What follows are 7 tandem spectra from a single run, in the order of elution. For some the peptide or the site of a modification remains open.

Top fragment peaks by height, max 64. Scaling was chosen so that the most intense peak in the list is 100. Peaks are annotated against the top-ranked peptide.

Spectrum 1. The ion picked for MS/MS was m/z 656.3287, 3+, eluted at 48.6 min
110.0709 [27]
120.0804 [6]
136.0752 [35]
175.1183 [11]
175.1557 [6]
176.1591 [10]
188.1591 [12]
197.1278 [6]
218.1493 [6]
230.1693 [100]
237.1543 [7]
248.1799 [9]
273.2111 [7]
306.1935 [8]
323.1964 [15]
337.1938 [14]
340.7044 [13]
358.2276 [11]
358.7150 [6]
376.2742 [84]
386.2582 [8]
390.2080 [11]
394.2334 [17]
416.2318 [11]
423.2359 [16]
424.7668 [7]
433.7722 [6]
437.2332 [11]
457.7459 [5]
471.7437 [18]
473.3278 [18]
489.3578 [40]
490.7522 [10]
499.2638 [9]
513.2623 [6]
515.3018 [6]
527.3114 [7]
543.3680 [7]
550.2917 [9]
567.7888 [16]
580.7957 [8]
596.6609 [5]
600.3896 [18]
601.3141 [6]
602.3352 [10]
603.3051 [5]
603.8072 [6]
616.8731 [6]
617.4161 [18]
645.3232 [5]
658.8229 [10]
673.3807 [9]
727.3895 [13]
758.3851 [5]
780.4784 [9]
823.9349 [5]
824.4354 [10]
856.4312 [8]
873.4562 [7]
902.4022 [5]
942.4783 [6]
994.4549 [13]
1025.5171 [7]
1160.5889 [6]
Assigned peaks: 376.2742 -> y1, 489.3578 -> y2, 617.4161 -> y3, 780.4784 -> y4, 237.1543 -> b2²⁺, 673.3807 -> b4, 337.1938 -> b4²⁺, 873.4562 -> b6, 437.2332 -> b6²⁺, 600.3896 -> y3-NH3, 527.3114 -> b3-NH3, 727.3895 -> b5-NH3, 856.4312 -> b6-NH3, 942.4783 -> b7-H3PO4, 471.7437 -> b7-H3PO4²⁺, 136.0752 -> immonium Y, 230.1693 -> tag ion
Proposed peptides: {"[TMT6plex]-SRAEAES[Phospho]M[Oxidation]YQIK[TMT6plex]": "confident"}
Modifications: a TMT 6/10/11-plex tag on the N-terminus, phosphorylation on S7, oxidation on M8 and a TMT 6/10/11-plex tag on K12; Molecular formula: C75[13C]8H138N19[15N]2O29PS; Source protein: Keratin, type II cytoskeletal 8 (KRT8, P05787)

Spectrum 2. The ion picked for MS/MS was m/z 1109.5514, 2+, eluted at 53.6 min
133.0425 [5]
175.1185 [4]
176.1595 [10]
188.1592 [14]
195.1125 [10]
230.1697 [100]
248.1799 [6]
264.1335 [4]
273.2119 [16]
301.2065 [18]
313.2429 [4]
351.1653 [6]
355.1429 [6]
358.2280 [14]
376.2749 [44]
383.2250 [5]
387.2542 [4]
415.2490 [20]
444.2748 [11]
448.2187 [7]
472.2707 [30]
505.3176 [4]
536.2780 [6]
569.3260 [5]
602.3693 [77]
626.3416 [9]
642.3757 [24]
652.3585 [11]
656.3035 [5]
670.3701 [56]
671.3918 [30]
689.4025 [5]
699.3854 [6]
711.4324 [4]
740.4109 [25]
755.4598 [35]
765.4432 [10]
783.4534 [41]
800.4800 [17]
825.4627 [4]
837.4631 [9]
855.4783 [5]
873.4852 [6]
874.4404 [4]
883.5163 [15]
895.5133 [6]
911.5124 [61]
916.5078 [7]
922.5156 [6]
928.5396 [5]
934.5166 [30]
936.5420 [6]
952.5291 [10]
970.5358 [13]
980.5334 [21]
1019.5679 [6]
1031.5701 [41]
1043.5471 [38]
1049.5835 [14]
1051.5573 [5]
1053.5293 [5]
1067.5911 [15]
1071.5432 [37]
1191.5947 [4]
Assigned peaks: 376.2749 -> y1, 505.3176 -> y2, 602.3693 -> y3, 301.2065 -> b1, 358.2280 -> b2, 415.2490 -> b3, 472.2707 -> b4, 569.3260 -> b5, 670.3701 -> b6, 783.4534 -> b7, 911.5124 -> b8, 1071.5432 -> b9, 671.3918 -> y4-H3PO4, 855.4783 -> y6-H3PO4, 952.5291 -> y7-H3PO4, 1049.5835 -> y8-H3PO4, 652.3585 -> b6-H2O, 765.4432 -> b7-H2O, 1053.5293 -> b9-H2O, 273.2119 -> a1, 387.2542 -> a3, 444.2748 -> a4, 642.3757 -> a6, 755.4598 -> a7, 883.5163 -> a8, 1043.5471 -> a9, 195.1125 -> internal PP, 355.1429 -> internal C[Carbamidomethyl]PP, 133.0425 -> immonium C(cam), 230.1697 -> tag ion
Proposed peptides: {"[TMT6plex]-AGGGPTLQC[Carbamidomethyl]PPPSS[Phospho]PEK[TMT6plex]": "tentative", "[TMT6plex]-AGGGPTLQC[Carbamidomethyl]PPPS[Phospho]SPEK[TMT6plex]": "tentative"}
Same sequence; the site is what is uncertain.
Source protein: Membrane-bound acylglycerophosphatidylinositol O-acyltransferase MBOAT7 (MBOAT7, Q96N66)

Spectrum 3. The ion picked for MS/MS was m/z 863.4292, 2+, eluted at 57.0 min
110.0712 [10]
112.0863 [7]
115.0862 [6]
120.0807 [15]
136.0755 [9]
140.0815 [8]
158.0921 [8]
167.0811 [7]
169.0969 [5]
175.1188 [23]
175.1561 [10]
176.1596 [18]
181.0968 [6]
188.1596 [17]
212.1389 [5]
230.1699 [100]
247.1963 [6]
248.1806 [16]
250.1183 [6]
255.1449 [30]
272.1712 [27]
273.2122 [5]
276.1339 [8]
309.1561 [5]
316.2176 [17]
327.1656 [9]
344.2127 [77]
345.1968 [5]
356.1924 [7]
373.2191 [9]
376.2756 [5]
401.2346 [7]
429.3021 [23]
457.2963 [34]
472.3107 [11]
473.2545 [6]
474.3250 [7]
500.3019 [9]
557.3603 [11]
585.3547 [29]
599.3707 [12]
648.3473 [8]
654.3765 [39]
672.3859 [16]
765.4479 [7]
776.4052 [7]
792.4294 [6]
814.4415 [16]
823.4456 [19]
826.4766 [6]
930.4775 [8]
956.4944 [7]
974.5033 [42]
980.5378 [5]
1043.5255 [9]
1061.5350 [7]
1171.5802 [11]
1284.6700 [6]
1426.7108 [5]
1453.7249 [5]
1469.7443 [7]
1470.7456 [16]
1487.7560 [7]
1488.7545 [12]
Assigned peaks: 175.1188 -> y1, 272.1712 -> y2, 373.2191 -> y3, 648.3473 -> y5, 776.4052 -> y6, 974.5033 -> y8, 344.2127 -> b1, 457.2963 -> b2, 585.3547 -> b3, 158.0921 -> y1-NH3, 255.1449 -> y2-NH3, 356.1924 -> y3-NH3, 956.4944 -> y8-H2O, 1043.5255 -> y9-H3PO4, 1171.5802 -> y10-H3PO4, 1284.6700 -> y11-H3PO4, 654.3765 -> b4-H3PO4, 980.5378 -> b7-H3PO4, 316.2176 -> a1, 429.3021 -> a2, 557.3603 -> a3, 814.4415 -> precursor-H3PO4²⁺, 276.1339 -> internal QF, 309.1561 -> internal PTQ-H2O, 327.1656 -> internal PTQ, 112.0863 -> immonium R-NH3, 120.0807 -> immonium F, 230.1699 -> tag ion
Proposed peptides: {"[TMT6plex]-NLQS[Phospho]PTQFQTPR": "fairly confident", "[TMT6plex]-NLQSPT[Phospho]QFQTPR": "doubtful"}
Same sequence; the site is what is uncertain.
Modifications: a TMT 6/10/11-plex tag on the N-terminus and phosphorylation on S4; Molecular formula: C69[13C]4H118N20[15N]O25P; Source protein: Serine/threonine-protein kinase ULK1 (ULK1, O75385)

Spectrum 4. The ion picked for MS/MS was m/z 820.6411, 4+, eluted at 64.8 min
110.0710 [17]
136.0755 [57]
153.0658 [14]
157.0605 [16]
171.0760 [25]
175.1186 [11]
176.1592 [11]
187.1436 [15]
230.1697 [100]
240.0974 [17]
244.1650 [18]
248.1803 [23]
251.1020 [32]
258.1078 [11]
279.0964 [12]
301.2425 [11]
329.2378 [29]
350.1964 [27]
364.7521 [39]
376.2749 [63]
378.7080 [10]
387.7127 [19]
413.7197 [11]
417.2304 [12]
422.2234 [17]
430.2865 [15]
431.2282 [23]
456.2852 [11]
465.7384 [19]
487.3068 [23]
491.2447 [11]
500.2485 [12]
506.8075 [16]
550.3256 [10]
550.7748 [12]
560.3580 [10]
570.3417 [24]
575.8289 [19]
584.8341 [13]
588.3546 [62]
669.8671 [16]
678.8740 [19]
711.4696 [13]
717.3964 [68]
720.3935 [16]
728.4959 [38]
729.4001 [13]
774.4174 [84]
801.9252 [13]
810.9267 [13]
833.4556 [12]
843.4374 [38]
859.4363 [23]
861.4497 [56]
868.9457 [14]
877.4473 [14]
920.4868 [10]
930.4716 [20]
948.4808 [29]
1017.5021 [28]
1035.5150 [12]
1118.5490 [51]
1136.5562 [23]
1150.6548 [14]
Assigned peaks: 376.2749 -> y1, 728.4959 -> y4, 364.7521 -> y4²⁺, 329.2378 -> b1, 430.2865 -> b2, 487.3068 -> b3, 588.3546 -> b4, 717.3964 -> b5, 774.4174 -> b6, 861.4497 -> b7, 948.4808 -> b8, 1035.5150 -> b9, 1136.5562 -> b10, 711.4696 -> y4-NH3, 456.2852 -> y7-H3PO4²⁺, 506.8075 -> y8-H3PO4²⁺, 550.3256 -> y9-H3PO4²⁺, 570.3417 -> b4-H2O, 843.4374 -> b7-H2O, 930.4716 -> b8-H2O, 1017.5021 -> b9-H2O, 1118.5490 -> b10-H2O, 301.2425 -> a1, 560.3580 -> a4, 833.4556 -> a7, 920.4868 -> a8, 251.1020 -> internal DY-CO, 279.0964 -> internal DY, 136.0755 -> immonium Y, 230.1697 -> tag ion
Proposed peptides: {"[TMT6plex]-VTGTEGSSSTLVDYTSTS[Phospho]STGGS[Phospho]PVRK[TMT6plex]": "doubtful", "[TMT6plex]-VTGTEGSSSTLVDY[Phospho]TSTSSTGGS[Phospho]PVRK[TMT6plex]": "doubtful", "[TMT6plex]-VTGTEGSSSTLVDYTS[Phospho]TSSTGGS[Phospho]PVRK[TMT6plex]": "doubtful", "[TMT6plex]-VTGTEGSSSTLVDYT[Phospho]STSSTGGS[Phospho]PVRK[TMT6plex]": "doubtful"}
Same sequence; the site is what is uncertain.

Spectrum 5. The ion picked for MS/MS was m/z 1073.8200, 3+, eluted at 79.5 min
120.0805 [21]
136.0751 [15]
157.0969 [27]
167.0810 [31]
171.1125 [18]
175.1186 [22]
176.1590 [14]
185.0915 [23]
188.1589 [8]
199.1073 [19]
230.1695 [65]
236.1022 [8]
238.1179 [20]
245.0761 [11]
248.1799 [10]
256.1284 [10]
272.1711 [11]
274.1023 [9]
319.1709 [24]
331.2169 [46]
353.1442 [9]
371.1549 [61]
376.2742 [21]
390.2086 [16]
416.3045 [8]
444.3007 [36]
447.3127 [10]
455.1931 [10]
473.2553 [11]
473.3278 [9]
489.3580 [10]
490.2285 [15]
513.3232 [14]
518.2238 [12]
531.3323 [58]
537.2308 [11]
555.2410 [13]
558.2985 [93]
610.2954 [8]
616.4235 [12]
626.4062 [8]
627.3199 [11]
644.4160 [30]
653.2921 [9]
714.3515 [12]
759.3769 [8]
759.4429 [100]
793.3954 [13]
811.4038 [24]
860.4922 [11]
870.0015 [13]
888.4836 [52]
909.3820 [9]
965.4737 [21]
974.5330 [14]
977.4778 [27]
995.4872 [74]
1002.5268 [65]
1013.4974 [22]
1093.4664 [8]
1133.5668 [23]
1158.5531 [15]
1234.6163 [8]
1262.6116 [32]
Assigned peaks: 175.1186 -> y1, 319.1709 -> y3, 390.2086 -> y4, 558.2985 -> y6, 909.3820 -> y9, 455.1931 -> y9²⁺, 1093.4664 -> y11, 331.2169 -> b1, 444.3007 -> b2, 531.3323 -> b3, 644.4160 -> b4, 759.4429 -> b5, 888.4836 -> b6, 1002.5268 -> b7, 1133.5668 -> b8, 1262.6116 -> b9, 627.3199 -> y7-H3PO4, 714.3515 -> y8-H3PO4, 811.4038 -> y9-H3PO4, 995.4872 -> y11-H3PO4, 1158.5531 -> y12-H3PO4, 513.3232 -> b3-H2O, 626.4062 -> b4-H2O, 416.3045 -> a2, 616.4235 -> a4, 860.4922 -> a6, 974.5330 -> a7, 1234.6163 -> a9, 157.0969 -> internal PS-CO, 167.0810 -> internal PS-H2O, 171.1125 -> internal PT-CO, 185.0915 -> internal PS, 199.1073 -> internal PT, 238.1179 -> internal PTG-H2O, 245.0761 -> internal DE, 256.1284 -> internal PTG, 274.1023 -> internal TGD, 371.1549 -> internal PTGD, 518.2238 -> internal PTGDF, 555.2410 -> internal PSPTGD, 120.0805 -> immonium F, 136.0751 -> immonium Y, 230.1695 -> tag ion
Proposed peptides: {"[TMT6plex]-TISIDENMEPSPTGDFYPSPSS[Phospho]PAAGSR": "fairly confident"}
Modifications: a TMT 6/10/11-plex tag on the N-terminus and phosphorylation on S22; Molecular formula: C132[13C]4H209N33[15N]O52PS; Source protein: Nuclear factor 1 B-type (NFIB, O00712)

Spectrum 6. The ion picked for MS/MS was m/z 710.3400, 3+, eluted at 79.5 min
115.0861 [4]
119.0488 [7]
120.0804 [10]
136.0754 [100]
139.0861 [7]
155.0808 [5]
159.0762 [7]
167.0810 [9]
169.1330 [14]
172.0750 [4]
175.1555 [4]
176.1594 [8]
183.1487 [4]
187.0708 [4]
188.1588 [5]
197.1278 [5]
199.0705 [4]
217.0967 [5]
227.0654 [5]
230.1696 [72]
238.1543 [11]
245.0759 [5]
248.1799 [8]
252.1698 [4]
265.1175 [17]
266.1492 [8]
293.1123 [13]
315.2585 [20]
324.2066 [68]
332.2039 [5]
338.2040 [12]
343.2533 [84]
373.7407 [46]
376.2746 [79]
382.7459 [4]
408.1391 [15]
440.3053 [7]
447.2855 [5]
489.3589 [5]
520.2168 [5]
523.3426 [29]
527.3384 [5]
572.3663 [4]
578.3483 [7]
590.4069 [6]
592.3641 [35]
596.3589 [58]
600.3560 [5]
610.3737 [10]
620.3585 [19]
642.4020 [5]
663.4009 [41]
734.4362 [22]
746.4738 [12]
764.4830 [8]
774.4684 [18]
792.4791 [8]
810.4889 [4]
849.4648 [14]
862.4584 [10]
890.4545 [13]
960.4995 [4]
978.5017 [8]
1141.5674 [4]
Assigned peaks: 376.2746 -> y1, 523.3426 -> y2, 343.2533 -> b1, 440.3053 -> b2, 527.3384 -> b3, 890.4545 -> b6, 592.3641 -> y3-H3PO4, 663.4009 -> y4-H3PO4, 332.2039 -> y4-H3PO4²⁺, 734.4362 -> y5-H3PO4, 849.4648 -> y6-H3PO4, 978.5017 -> y7-H3PO4, 1141.5674 -> y8-H3PO4, 596.3589 -> b4-H3PO4, 792.4791 -> b6-H3PO4, 315.2585 -> a1, 862.4584 -> a6, 159.0762 -> internal DA-CO, 169.1330 -> internal PV-CO, 187.0708 -> internal DA, 197.1278 -> internal PV, 227.0654 -> internal ED-H2O, 245.0759 -> internal ED, 265.1175 -> internal YE-CO, 293.1123 -> internal YE, 408.1391 -> internal YED, 120.0804 -> immonium F, 136.0754 -> immonium Y, 230.1696 -> tag ion
Proposed peptides: {"[TMT6plex]-LPSS[Phospho]PVYEDAAS[Phospho]FK[TMT6plex]": "confident"}
Modifications: a TMT 6/10/11-plex tag on the N-terminus, phosphorylation on S4, phosphorylation on S12 and a TMT 6/10/11-plex tag on K14; Molecular formula: C85[13C]8H145N17[15N]2O33P2; Source protein: Src substrate cortactin (CTTN, Q14247)

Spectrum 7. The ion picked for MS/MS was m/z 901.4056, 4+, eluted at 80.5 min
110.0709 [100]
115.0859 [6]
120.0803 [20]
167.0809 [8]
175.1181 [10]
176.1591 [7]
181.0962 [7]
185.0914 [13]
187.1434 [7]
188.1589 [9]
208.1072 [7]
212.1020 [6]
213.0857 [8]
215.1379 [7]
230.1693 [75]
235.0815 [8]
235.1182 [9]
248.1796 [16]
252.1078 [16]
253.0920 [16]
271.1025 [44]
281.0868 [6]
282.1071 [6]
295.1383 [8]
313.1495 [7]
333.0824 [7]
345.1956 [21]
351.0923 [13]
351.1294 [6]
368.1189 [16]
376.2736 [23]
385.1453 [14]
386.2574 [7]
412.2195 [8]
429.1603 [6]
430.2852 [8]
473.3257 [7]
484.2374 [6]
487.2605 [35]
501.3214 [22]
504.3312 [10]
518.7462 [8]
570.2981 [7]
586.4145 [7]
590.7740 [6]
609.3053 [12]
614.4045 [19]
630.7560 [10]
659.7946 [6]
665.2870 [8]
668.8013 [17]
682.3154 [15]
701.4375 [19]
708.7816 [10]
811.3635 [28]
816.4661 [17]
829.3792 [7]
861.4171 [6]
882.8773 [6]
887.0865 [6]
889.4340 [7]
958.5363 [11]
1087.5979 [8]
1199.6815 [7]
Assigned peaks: 271.1025 -> y2, 385.1453 -> y3, 682.3154 -> y6, 829.3792 -> y7, 345.1956 -> b1, 609.3053 -> b3, 811.3635 -> b5, 484.2374 -> b6²⁺, 253.0920 -> y2-H2O, 368.1189 -> y3-NH3, 665.2870 -> y6-NH3, 518.7462 -> b7-H3PO4²⁺, 590.7740 -> b9-H3PO4²⁺, 630.7560 -> b9-H2O²⁺, 412.2195 -> internal PSIN, 429.1603 -> internal PDSE, 701.4375 -> internal TELK[TMT6plex], 110.0709 -> immonium H, 120.0803 -> immonium F, 230.1693 -> tag ion
Proposed peptides: {"[TMT6plex]-DTYSDRS[Phospho]GSSS[Phospho]PDSEITELK[TMT6plex]FPSINHD": "doubtful", "[TMT6plex]-DTYSDRS[Phospho]GS[Phospho]SSPDSEITELK[TMT6plex]FPSINHD": "doubtful", "[TMT6plex]-DTYSDRS[Phospho]GSSSPDS[Phospho]EITELK[TMT6plex]FPSINHD": "doubtful", "[TMT6plex]-DTYSDRS[Phospho]GSS[Phospho]SPDSEITELK[TMT6plex]FPSINHD": "doubtful"}
Same sequence; the site is what is uncertain.

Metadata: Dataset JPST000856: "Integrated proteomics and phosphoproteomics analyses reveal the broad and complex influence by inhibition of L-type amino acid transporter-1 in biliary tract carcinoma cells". The specimen is from Homo sapiens. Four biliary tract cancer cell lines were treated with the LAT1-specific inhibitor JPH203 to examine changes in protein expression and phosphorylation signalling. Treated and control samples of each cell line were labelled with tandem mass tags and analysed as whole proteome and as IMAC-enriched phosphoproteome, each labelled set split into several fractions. Sample conditions: strain: KKU-100; material: biliary tract cancer cells; extract: IMAC phosphopeptide enrichment. Proteolysis: trypsin. Acquisition instrument: Q Exactive.